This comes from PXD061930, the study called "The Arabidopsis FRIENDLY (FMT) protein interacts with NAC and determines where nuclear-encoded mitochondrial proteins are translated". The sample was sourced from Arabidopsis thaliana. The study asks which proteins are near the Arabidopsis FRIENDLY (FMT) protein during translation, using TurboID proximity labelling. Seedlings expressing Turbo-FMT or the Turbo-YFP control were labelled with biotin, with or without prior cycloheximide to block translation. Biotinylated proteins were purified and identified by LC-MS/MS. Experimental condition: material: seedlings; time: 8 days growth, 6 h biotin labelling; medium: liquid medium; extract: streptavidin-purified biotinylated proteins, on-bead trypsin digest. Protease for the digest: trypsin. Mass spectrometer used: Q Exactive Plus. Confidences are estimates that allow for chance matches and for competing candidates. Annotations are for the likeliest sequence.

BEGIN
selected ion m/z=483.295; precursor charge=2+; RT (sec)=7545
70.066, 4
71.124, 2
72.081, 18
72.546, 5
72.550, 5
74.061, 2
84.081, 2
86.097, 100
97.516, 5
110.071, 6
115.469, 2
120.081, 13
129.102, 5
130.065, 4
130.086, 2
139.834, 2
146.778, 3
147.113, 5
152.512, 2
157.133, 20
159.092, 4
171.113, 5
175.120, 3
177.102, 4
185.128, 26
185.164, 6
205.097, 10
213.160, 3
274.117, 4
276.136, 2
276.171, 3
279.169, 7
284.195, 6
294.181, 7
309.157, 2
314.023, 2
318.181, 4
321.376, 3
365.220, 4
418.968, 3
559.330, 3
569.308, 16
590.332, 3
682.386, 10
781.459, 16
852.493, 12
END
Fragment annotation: 147.113 [y1 +K] | 294.181 [y2 +F] | 365.220 [y3 +A] | 569.308 [y5 +GF] | 682.386 [y6 +L] | 781.459 [y7 +V] | 852.493 [y8 +A] | 185.128 [b2 +IA] | 284.195 [b3 +V] | 129.102 [y1-H2O] | 130.086 [y1-NH3] | 276.171 [y2-H2O] | 157.133 [a2] | 171.113 [int. AV] | 177.102 [int. GF-CO] | 185.164 [int. VL-CO] | 205.097 [int. GF] | 213.160 [int. VL] | 276.136 [int. GFA] | 318.181 [int. LGF] | 72.081 [imm(V)] | 84.081 [imm(K-NH3)] | 86.097 [imm(L/I)] | 120.081 [imm(F)]
Suggested sequence: IAVLGFAFK
Reliability: near certain, 99%
PTMs: none; Bond coverage: 7 of 8; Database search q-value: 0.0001; Neutral mass: 964.575 Da; Residues whose order the peaks leave open: G5-F6